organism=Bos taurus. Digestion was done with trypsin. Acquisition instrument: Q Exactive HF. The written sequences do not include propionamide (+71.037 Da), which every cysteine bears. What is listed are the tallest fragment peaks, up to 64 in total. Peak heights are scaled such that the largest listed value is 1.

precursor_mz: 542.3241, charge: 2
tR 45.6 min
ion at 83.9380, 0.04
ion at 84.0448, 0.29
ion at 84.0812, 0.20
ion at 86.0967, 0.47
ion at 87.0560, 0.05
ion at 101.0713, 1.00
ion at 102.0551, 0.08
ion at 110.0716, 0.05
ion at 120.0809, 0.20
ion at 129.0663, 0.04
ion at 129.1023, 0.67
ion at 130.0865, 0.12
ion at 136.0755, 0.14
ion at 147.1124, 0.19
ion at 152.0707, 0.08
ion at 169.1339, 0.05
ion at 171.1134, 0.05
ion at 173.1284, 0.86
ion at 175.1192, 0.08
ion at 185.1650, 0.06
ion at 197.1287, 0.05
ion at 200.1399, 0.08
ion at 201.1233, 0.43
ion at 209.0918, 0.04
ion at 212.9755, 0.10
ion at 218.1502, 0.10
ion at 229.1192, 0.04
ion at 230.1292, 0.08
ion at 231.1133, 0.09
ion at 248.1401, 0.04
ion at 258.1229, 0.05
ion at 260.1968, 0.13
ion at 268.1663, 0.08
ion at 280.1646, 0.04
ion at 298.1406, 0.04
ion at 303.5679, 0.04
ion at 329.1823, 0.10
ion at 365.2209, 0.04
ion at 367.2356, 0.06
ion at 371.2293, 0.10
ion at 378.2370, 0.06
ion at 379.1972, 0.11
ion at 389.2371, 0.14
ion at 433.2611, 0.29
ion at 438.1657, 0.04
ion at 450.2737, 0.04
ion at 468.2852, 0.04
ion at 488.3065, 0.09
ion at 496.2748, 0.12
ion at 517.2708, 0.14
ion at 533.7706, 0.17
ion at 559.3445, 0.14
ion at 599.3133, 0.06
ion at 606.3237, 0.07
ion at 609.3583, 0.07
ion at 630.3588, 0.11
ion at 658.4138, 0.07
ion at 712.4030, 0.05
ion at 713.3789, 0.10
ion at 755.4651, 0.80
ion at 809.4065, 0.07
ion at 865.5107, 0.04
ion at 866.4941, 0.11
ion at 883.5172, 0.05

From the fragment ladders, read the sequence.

The 2+ precursor ion, m/z 542.3241, has neutral mass 1082.634 Da.

y ions read from the C-terminal end; the starting point is water plus a proton (19.018):
y1 147.1124: +128.0946 = K
y2 260.1968: +113.0844 = L/I
y3 389.2371: +129.0403 = E
y4 488.3065: +99.0694 = V
y5 559.3445: +71.0380 = A
y6 658.4138: +99.0693 = V
y7 755.4651: +97.0513 = P
y8 883.5172: +128.0521 = Q
Gap between the last y ion and the whole peptide (MH+): 200.12 = a gap that fits L/I + S, or T + V (order open)

b-ion ladder, read starting at the N-terminus, from a single proton (1.007):
b2 201.1233: +200.1160 = a gap that fits L/I + S, or T + V (order open)
b3 329.1823: +128.0590 = Q

Together the steps give {200.1160}QPVAVELK, with each open stretch written as its mass. L is written for L/I.

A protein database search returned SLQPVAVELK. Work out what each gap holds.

Gap 200.1160 -> SL (200.116)
The peptide's calculated mass is 1082.634 Da.

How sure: high, 99%
Fragment matches: 84.0448 (imm E-H2O), 84.0812 (imm K-NH3), 86.0967 (imm L/I), 101.0713 (imm Q), 102.0551 (imm E), 129.1023 (y1-H2O), 130.0865 (y1-NH3), 147.1124 (y1), 169.1339 (internal-PV-CO), 171.1134 (internal-VA), 173.1284 (a2), 197.1287 (internal-PV), 201.1233 (b2), 229.1192 (internal-VE), 260.1968 (y2), 268.1663 (internal-PVA), 329.1823 (b3), 367.2356 (internal-PVAV), 371.2293 (y3-H2O), 378.2370 (y7 2+), 389.2371 (y3), 433.2611 (y8-H2O 2+), 488.3065 (y4), 496.2748 (internal-PVAVE), 559.3445 (y5), 609.3583 (internal-PVAVEL), 658.4138 (y6), 755.4651 (y7), 865.5107 (y8-H2O), 866.4941 (y8-NH3), 883.5172 (y8)